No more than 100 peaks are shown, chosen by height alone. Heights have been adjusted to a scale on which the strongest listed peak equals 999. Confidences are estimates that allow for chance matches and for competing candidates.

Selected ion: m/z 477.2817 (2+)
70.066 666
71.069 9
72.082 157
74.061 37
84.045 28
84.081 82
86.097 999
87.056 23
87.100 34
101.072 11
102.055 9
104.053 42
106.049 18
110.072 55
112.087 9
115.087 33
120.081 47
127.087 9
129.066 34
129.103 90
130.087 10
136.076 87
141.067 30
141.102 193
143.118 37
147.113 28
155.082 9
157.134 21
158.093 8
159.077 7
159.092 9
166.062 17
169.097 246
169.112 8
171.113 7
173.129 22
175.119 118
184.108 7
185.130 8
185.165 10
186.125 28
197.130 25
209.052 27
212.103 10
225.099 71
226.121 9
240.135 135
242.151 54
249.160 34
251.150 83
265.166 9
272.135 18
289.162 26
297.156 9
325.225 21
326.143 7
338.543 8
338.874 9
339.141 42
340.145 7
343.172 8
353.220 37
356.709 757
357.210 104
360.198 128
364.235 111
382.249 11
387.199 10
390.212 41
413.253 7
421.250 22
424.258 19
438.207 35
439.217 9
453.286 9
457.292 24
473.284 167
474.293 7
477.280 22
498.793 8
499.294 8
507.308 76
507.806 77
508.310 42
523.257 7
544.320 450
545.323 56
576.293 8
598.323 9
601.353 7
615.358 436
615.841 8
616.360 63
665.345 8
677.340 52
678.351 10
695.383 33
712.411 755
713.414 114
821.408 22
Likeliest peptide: AGLPAALANR
Confidence in the match: 0.99
Mods: none
Elemental formula: C41H72N14O12
Calculated monoisotopic mass: 952.5454 Da
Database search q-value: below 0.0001
Residues the ladder does not order: A1-G2
Peak assignments: [(70.066, "imm. P"), (71.069, "imm. P 13C"), (86.097, "imm. L/I"), (87.056, "imm. N"), (87.100, "imm. L/I 13C"), (101.072, "a2"), (112.087, "imm. R-NH3"), (129.066, "b2"), (141.102, "int(PA-CO)"), (143.118, "int(GL-CO)"), (157.134, "int(AL-CO)"), (158.093, "y1-NH3"), (169.097, "int(PA)"), (171.113, "int(GL)"), (175.119, "y1"), (185.130, "int(AL)"), (240.135, "int(PAA)"), (242.151, "b3"), (272.135, "y2-NH3"), (289.162, "y2"), (343.172, "y3-NH3"), (353.220, "int(LPAA)"), (356.709, "y7^2"), (357.210, "y7^2 13C"), (360.198, "y3"), (413.253, "y8^2"), (424.258, "int(PAALA)"), (473.284, "y4"), (477.280, "prec^2"), (544.320, "y5"), (545.323, "y5 13C"), (615.358, "y6"), (616.360, "y6 13C"), (695.383, "y7-NH3"), (712.411, "y7"), (713.414, "y7 13C")]

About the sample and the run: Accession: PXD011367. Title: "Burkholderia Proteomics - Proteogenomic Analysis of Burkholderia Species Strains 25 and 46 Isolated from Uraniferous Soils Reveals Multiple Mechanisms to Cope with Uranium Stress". Biological source: Burkholderia sp. H5.7(2011). Cell pellets lysed in SDS buffer with freeze-thaw and bead beating; SDS-PAGE lanes cut into four sections, in-gel trypsin digestion; nanoLC C18 60 min gradient, Q Exactive HF data-dependent MS/MS; three technical replicates. Sample details: strain: SRS-46; genome: SAMN08567954; material: cells; treatment: uranyl nitrate; dose: 1000 µM uranium; time: 1 day; medium: 4 M medium with 0.04% yeast extract. The proteins underwent trypsin digestion.